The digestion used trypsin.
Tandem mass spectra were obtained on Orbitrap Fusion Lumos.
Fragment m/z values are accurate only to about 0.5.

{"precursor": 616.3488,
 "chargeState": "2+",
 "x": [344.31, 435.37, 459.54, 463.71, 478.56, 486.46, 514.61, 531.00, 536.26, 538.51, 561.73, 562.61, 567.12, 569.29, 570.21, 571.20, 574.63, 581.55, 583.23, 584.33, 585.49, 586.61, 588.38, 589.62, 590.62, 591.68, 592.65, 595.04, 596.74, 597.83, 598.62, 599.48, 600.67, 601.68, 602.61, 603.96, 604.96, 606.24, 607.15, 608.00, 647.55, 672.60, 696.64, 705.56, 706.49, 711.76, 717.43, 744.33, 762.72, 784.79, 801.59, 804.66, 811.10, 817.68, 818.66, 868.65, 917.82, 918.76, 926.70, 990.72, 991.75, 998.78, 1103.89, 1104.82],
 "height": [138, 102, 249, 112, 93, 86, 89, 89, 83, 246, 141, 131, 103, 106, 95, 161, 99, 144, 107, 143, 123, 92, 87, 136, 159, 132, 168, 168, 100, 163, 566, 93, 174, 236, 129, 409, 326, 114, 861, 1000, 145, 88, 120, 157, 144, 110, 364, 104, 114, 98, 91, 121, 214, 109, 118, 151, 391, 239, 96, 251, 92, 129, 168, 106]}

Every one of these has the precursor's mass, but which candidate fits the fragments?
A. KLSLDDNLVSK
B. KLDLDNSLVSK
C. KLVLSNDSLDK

Answer B: KLDLDNSLVSK.

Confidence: very strong, 98%
Assigned peaks: 647.55 -> y6+ | 762.72 -> y7+ +D | 990.72 -> y9+ +DL | 1103.89 -> y10+ +L | 998.78 -> b9+ | 607.15 -> p-H2O++ | 991.75 -> y9+ 13C | 1104.82 -> y10+ 13C